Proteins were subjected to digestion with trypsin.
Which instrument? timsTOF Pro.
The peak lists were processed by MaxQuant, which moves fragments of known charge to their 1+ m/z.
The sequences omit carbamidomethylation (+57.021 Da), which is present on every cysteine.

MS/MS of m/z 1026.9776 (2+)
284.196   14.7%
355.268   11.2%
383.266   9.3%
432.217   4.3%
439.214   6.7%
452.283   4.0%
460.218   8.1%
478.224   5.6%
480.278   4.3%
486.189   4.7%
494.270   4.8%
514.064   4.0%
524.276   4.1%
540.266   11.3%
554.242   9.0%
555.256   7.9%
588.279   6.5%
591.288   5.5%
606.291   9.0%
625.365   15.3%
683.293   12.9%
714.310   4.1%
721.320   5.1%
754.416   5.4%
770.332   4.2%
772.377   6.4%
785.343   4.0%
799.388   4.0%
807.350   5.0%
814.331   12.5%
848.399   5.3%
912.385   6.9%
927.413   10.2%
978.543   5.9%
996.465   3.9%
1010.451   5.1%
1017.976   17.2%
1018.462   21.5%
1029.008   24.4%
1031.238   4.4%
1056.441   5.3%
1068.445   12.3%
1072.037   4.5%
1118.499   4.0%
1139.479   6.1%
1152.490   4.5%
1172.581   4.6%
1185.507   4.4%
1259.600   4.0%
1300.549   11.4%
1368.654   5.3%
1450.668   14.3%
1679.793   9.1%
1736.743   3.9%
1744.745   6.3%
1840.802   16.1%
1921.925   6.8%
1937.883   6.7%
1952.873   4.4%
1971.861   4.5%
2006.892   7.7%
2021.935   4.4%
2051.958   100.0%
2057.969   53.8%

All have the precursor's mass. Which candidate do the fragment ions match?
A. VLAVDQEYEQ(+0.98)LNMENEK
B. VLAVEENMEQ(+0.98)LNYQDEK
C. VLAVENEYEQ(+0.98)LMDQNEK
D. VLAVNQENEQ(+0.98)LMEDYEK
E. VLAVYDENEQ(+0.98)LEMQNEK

The answer is D. Matches among the b and y ions: 4 for A, 3 for B, 4 for C, 12 for D and 3 for E.

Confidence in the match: strong
Assigned peaks:
284.196,b3
383.266,b4
439.214,y3
480.278,b5-NH3
554.242,y4
625.365,b6
683.293,y5
754.416,b7
814.331,y6
912.385,y15-NH3++
927.413,y7
1017.976,prec-H2O++
1018.462,prec-NH3++
1056.441,y8
1185.507,y9
1840.802,y15